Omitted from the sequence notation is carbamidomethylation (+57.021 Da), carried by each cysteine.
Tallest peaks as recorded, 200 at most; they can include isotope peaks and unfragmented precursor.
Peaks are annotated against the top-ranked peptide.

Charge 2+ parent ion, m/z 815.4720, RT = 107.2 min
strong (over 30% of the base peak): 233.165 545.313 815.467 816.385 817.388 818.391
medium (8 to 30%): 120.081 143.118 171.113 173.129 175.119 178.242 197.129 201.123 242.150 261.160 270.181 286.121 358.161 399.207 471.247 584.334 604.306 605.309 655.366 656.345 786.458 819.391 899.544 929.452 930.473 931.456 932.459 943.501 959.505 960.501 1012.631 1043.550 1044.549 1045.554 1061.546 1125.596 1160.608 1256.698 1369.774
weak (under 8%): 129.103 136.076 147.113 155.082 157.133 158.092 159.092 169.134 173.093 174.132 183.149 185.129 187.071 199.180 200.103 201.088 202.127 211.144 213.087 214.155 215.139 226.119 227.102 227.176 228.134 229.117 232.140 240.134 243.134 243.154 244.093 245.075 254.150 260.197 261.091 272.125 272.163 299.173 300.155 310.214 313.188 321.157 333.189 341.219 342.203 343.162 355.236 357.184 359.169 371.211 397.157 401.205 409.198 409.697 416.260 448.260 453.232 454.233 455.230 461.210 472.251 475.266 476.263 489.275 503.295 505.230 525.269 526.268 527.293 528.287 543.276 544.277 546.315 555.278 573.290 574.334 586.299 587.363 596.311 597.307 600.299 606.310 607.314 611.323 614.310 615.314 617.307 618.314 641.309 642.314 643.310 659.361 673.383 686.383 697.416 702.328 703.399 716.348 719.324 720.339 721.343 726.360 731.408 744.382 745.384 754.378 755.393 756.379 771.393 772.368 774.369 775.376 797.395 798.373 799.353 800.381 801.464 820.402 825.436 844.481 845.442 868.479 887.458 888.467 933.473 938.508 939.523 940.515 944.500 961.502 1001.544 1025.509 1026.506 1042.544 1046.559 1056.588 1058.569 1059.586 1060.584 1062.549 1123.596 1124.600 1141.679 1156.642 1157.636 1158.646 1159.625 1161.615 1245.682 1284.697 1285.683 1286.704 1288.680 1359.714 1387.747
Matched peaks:
  147.113 y1
  260.197 y2
  448.260 y4
  545.313 y5
  673.383 y6
  786.458 y7
  899.544 y8
  1012.631 y9
  1141.679 y10
  1256.698 y11
  1369.774 y12
  261.160 b2
  489.275 b4
  618.314 b5
  731.408 b6
  844.481 b7
  129.103 y1-H2O
  528.287 y5-NH3
  656.345 y6-NH3
  600.299 b5-H2O
  233.165 a2
  815.467 precursor++
  286.121 int. PGM
  342.203 int. ILD
  355.236 int. LLQ
  358.161 int. LDE
  399.207 int. PGML
  471.247 int. ILDE
  120.081 Imm-F
  472.251 int. ILDE M+1
  546.315 y5 M+1
Best hit: FILDELLLQPGMLK [99%]
Molecular formula: C77H128N16O20S | Calculated monoisotopic mass: 1628.9212 Da | Explained intensity: 28% | Bond coverage: 11 of 13 | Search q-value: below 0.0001 | From protein: Uncharacterized protein (Moth_0353, Q2RLK2) | Taxon: Moorella thermoacetica | Precursor neutral mass: 1628.929 Da

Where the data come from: The origin of the sample is Moorella thermoacetica ATCC 39073. Experimental condition: strain: ATCC 39073. Protease used: trypsin. Mass spectrometer Orbitrap Fusion Lumos, fragmentation HCD.